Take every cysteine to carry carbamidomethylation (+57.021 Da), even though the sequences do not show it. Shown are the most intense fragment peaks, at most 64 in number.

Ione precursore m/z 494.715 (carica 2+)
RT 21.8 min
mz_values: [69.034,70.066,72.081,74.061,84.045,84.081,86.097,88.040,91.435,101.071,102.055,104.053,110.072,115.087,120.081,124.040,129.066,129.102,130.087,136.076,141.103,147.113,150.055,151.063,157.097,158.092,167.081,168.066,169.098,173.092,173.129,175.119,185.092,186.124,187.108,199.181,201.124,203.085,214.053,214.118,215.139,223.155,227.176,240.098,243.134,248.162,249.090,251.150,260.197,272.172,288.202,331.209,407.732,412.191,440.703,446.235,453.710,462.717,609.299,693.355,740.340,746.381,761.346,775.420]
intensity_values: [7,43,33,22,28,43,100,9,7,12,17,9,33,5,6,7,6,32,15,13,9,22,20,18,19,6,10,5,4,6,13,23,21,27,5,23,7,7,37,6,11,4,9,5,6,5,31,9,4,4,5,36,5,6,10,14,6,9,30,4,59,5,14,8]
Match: TM[+15.9949]MYDGVR 99%
Modifications: oxidation on M2; Calculated mass: 987.4154 Da; Explained intensity: 30%; Cleavages seen: 5 of 7; Observed mass: 987.415 Da; Stretches of unproven order: T1-M2, G6-V7
Annotated peaks: 175.119 (y1+); 331.209 (y3+); 446.235 (y4+); 609.299 (y5+); 740.340 (y6+); 249.090 (b2+); 158.092 (y1-NH3+); 185.092 (b2-CH4SO+); 74.061 (a1+); 462.717 (p-CH4SO++); 72.081 (immonium V); 88.040 (immonium D); 104.053 (immonium M); 136.076 (immonium Y)

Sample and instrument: Material from Mus musculus was analysed. Conditions of this sample: strain: B16F10; material: cells; genotype: stable expression of TurboID-MFN2; extract: streptavidin pull-down of biotinylated proteins. The protein sample was treated with trypsin for digestion. Peptides were fragmented with HCD and the spectra were recorded on Q Exactive.